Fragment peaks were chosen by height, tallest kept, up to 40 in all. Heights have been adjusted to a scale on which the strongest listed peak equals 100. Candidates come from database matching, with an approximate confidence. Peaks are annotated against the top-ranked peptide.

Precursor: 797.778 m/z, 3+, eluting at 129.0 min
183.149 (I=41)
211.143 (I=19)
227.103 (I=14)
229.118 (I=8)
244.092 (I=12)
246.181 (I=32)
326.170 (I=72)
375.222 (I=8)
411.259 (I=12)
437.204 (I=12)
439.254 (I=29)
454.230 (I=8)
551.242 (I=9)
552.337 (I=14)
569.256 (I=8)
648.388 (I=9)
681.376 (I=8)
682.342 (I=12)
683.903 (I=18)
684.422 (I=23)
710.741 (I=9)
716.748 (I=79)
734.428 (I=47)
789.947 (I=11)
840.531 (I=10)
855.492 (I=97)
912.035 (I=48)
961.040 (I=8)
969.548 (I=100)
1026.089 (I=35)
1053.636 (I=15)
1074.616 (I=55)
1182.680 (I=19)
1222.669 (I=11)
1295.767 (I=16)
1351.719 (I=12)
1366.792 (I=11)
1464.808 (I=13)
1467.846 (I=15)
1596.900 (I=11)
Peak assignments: 246.181: y2 +VK; 375.222: y3 +E; 684.422: y6 +PLV; 840.531: y7 +R; 1053.636: y9 +NV; 1182.680: y10 +E; 1295.767: y11 +L; 648.388: y11++; 1366.792: y12 +A; 683.903: y12++; 1467.846: y13 +T; 734.428: y13++; 1596.900: y14 +E; 855.492: y15++ +L; 912.035: y16++ +L; 969.548: y17++ +D; 1026.089: y18++ +L; 1074.616: y19++ +P; 716.748: y19+++; 244.092: b3 +GGE; 454.230: b5 +PL; 569.256: b6 +D; 682.342: b7 +L; 789.947: y14-H2O++; 961.040: y17-NH3++; 551.242: b6-H2O; 183.149: internal PL-CO; 211.143: internal PL; 227.103: internal EP; 229.118: internal LD; 326.170: internal PLD; 439.254: internal PLDL; 552.337: internal PLDLL; 681.376: internal PLDLLE
Best hit: GGEPLDLLETALENVRPLVEVK (prob. 99%)
Elemental formula: C106H179N27O35
Theoretical neutral mass: 2390.3057 Da
Intensity explained: 93%
Backbone bonds with an ion: 15 of 21
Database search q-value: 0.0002
From protein: Small ribosomal subunit protein uS7 (rpsG, A0A9E4NJJ1)
Order not fixed by the main ion series: G1-E3, N14-V15, P17-V19, V21-K22

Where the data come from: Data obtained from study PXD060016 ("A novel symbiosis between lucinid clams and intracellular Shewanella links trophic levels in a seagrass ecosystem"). Gill proteins extracted in SDT buffer and digested with trypsin by FASP; 800 ng of peptides separated on a 75 cm C18 column with a 140 min gradient; Q Exactive HF data-dependent top-15 HCD acquisition. Sample details: organism: Loripes orbiculatus with symbionts (Candidatus Thiodiazotropha taylori, Shewanella sp.); material: gill tissue; setting: intertidal seagrass sediment. Enzyme: trypsin. MS/MS on Q Exactive HF, fragmentation by HCD.